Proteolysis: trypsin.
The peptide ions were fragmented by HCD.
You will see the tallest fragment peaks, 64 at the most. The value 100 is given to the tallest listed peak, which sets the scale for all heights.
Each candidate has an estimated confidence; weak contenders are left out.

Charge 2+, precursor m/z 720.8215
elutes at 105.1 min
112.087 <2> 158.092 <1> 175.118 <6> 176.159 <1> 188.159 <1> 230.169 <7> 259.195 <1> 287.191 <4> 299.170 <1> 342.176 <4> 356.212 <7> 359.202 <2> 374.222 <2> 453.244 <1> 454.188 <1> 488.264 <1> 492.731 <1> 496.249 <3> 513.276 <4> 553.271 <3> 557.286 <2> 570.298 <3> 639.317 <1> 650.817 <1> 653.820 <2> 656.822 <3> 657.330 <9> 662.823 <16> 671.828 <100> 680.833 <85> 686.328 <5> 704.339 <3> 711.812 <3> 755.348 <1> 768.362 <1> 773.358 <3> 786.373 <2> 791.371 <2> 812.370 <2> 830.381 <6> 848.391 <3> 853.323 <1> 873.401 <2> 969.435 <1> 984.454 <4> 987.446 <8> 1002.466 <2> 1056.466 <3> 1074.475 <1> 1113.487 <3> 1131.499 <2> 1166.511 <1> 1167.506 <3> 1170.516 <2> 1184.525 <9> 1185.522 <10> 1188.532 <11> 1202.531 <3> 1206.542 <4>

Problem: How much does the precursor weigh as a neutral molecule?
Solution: The m/z less the proton mass (1.00728), all multiplied by 2, is 1439.628 Da.

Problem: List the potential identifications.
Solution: [TMT6plex]-GS[Phospho]GGSESGPGPSR - 0.85; else [TMT6plex]-GSGGS[Phospho]ESGPGPSR - 0.10

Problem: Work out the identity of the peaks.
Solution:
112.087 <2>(immonium R-NH3) 158.092 <1>(y1-NH3) 175.118 <6>(y1) 176.159 <1>(unassigned) 188.159 <1>(unassigned) 230.169 <7>(tag ion) 259.195 <1>(a1) 287.191 <4>(b1) 299.170 <1>(unassigned) 342.176 <4>(y3-NH3) 356.212 <7>(b2-H3PO4) 359.202 <2>(y3) 374.222 <2>(unassigned) 453.244 <1>(unassigned) 454.188 <1>(b2) 488.264 <1>(unassigned) 492.731 <1>(unassigned) 496.249 <3>(y5-NH3) 513.276 <4>(y5) 553.271 <3>(y6-NH3) 557.286 <2>(b5-H3PO4) 570.298 <3>(y6) 639.317 <1>(y7-H2O) 650.817 <1>(unassigned) 653.820 <2>(unassigned) 656.822 <3>(unassigned) 657.330 <9>(y7) 662.823 <16>(unassigned) 671.828 <100>(precursor-H3PO4 2+) 680.833 <85>(unassigned) 686.328 <5>(b6-H3PO4) 704.339 <3>(unassigned) 711.812 <3>(precursor-H2O 2+) 755.348 <1>(unassigned) 768.362 <1>(y8-H2O) 773.358 <3>(b7-H3PO4) 786.373 <2>(y8) 791.371 <2>(unassigned) 812.370 <2>(unassigned) 830.381 <6>(b8-H3PO4) 848.391 <3>(unassigned) 853.323 <1>(b7-H2O) 873.401 <2>(y9) 969.435 <1>(y11-H2O) 984.454 <4>(b10-H3PO4) 987.446 <8>(y11) 1002.466 <2>(unassigned) 1056.466 <3>(y12-H3PO4) 1074.475 <1>(unassigned) 1113.487 <3>(unassigned) 1131.499 <2>(unassigned) 1166.511 <1>(unassigned) 1167.506 <3>(unassigned) 1170.516 <2>(unassigned) 1184.525 <9>(unassigned) 1185.522 <10>(unassigned) 1188.532 <11>(unassigned) 1202.531 <3>(unassigned) 1206.542 <4>(unassigned)